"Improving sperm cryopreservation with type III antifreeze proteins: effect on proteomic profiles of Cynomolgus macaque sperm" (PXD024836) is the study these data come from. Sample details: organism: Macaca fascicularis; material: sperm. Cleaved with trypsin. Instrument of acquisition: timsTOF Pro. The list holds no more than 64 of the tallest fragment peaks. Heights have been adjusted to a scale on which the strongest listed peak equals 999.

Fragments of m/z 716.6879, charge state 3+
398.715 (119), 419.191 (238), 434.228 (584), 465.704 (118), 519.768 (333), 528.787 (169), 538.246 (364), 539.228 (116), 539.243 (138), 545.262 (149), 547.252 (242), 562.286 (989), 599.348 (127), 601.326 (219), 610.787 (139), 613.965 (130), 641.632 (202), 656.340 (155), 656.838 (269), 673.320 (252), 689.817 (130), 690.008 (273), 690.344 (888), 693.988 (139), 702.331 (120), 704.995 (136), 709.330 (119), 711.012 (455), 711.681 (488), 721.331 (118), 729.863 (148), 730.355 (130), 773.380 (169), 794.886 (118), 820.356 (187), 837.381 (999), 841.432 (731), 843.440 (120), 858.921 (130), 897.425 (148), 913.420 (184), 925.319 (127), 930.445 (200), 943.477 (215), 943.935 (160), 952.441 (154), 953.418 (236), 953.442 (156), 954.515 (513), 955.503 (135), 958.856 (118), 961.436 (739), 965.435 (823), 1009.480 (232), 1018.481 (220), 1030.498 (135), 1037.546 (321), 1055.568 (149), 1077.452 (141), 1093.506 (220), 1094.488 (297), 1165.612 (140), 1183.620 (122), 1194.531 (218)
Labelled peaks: 419.191 y7++; 434.228 y4; 519.768 b9-NH3++; 538.246 y9-H2O++; 545.262 y5-NH3; 547.252 y9++; 562.286 y5; 656.340 b11++; 673.320 y6-NH3; 690.344 y6; 709.330 y12-H2O++; 711.012 precursor-NH3+++; 721.331 b12-NH3++; 729.863 b12++; 773.380 y7-CH4SO; 820.356 y7-NH3; 837.381 y7; 841.432 b7; 897.425 y15++; 952.441 y16-H2O++; 954.515 b8; 961.436 y16++; 965.435 y8; 1009.480 y17-NH3++; 1037.546 b9-H2O; 1055.568 b9; 1093.506 y9; 1165.612 b10-H2O; 1183.620 b10; 1194.531 y10
Rank 1: LLQDKDQLTQQM(ox)QQGTTR
Probability correct: 99%
PTMs: oxidation on M12; Monoisotopic mass: 2147.0641 Da; Precursor mass error: -10.3 ppm; Matched intensity: 65%; Backbone bonds with an ion: 10 of 17; Measured neutral mass: 2147.042 Da; Residues the ladder does not order: D4-Q7, G15-R18